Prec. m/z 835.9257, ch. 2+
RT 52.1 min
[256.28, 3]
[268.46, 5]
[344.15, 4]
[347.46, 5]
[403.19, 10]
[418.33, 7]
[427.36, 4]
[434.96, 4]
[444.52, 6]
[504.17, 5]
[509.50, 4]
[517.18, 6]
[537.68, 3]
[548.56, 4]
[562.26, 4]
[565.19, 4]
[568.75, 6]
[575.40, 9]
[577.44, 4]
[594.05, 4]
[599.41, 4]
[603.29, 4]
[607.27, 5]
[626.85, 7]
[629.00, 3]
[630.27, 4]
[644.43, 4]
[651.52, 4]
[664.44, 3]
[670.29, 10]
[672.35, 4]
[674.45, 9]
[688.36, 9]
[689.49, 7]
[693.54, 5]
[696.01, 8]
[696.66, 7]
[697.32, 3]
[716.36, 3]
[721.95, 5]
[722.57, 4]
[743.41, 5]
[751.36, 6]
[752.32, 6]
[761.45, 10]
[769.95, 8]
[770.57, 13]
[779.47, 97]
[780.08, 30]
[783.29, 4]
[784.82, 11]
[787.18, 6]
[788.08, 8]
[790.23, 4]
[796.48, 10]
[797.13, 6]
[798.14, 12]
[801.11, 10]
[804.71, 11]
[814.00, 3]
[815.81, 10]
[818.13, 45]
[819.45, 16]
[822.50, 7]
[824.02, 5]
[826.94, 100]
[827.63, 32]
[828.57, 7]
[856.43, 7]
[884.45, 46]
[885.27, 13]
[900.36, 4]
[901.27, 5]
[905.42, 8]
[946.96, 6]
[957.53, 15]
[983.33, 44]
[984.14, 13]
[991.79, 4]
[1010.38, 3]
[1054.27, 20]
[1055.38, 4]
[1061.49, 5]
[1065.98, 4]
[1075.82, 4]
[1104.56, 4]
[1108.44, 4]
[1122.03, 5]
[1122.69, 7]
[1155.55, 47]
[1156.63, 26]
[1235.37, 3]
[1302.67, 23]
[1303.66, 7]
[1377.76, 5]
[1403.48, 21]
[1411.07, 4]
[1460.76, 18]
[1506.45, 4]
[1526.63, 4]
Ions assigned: 418.33 -> y4, 884.45 -> y8, 983.33 -> y9, 1054.27 -> y10, 1155.55 -> y11, 1302.67 -> y12, 1403.48 -> y13, 1460.76 -> y14, 779.47 -> y15²⁺, 688.36 -> b7, 1122.69 -> b11, 770.57 -> y15-H2O²⁺, 599.41 -> b6-H2O, 670.29 -> b7-H2O, 856.43 -> b9-H2O, 957.53 -> b10-H2O, 1104.56 -> b11-H2O, 1377.76 -> b14-H2O, 826.94 -> prec-H2O²⁺, 885.27 -> y8 isotope, 984.14 -> y9 isotope, 1055.38 -> y10 isotope, 1156.63 -> y11 isotope, 1303.66 -> y12 isotope
Peptide: IPGTFTAVSTFMAAEK
Confidence: firm
Molecular formula: C76H119N17O23S
Theoretical neutral mass: 1669.8385 Da
Error: -1.0 ppm
Bond coverage: 10 of 15
Stretches of unproven order: S9-F11, A13-K16

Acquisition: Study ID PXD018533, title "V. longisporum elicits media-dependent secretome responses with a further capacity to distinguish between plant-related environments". This one is from Verticillium longisporum. Conditions of this sample: strain: Vl43; material: culture supernatant (exoproteome); medium: simulated xylem medium; time: 4 days in test medium after 4 days pre-culture. The digestion used trypsin. The fragmentation method was CID, and the measurements were made on LTQ Orbitrap Velos. Fragment m/z values are accurate only to about 0.5.